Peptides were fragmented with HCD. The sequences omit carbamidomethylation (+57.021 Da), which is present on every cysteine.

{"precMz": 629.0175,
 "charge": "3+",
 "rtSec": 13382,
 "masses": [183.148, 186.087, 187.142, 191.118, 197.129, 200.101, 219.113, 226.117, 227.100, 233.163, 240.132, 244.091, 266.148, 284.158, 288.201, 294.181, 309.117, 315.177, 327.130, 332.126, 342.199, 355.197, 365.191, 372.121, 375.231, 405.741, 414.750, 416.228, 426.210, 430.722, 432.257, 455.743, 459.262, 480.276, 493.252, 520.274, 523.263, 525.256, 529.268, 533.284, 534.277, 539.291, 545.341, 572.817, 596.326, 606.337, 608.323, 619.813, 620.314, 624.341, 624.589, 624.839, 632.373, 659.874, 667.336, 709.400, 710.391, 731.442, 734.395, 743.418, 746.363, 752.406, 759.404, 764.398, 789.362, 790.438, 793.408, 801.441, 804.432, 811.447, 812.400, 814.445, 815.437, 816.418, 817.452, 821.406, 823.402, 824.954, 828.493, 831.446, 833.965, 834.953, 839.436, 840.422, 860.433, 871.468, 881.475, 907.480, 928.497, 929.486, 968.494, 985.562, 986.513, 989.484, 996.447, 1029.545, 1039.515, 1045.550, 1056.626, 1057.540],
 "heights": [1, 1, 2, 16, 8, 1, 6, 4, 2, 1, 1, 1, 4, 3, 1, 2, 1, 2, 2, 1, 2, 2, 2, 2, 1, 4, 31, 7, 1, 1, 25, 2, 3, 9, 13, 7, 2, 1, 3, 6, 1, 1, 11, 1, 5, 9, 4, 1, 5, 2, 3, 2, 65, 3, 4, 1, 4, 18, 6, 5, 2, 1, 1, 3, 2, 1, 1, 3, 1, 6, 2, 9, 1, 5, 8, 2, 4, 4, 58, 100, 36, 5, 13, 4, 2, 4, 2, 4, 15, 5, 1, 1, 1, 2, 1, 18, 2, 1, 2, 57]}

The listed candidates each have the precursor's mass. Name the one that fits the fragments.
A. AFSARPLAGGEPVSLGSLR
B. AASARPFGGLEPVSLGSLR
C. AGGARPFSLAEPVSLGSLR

AFSARPLAGGEPVSLGSLR, listed as A.

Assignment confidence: confident
Peak identities:
186.087: internal AGG
191.118: a2
197.129: internal PV
219.113: b2
227.100: internal EP
244.091: internal GGE
266.148: internal PVS-H2O
284.158: internal PVS
288.201: y2
315.177: internal SAR
375.231: y3
405.741: y8-H2O 2+
414.750: y8 2+
432.257: y4
455.743: b10-H2O 2+
520.274: b11-H2O 2+
529.268: b11 2+
533.284: b5
545.341: y5
632.373: y6
731.442: y7
743.418: b7
790.438: y16 2+
814.445: b8
824.954: y17-H2O 2+
828.493: y8
833.965: y17 2+
871.468: b9
928.497: b10
1029.545: a11
1057.540: b11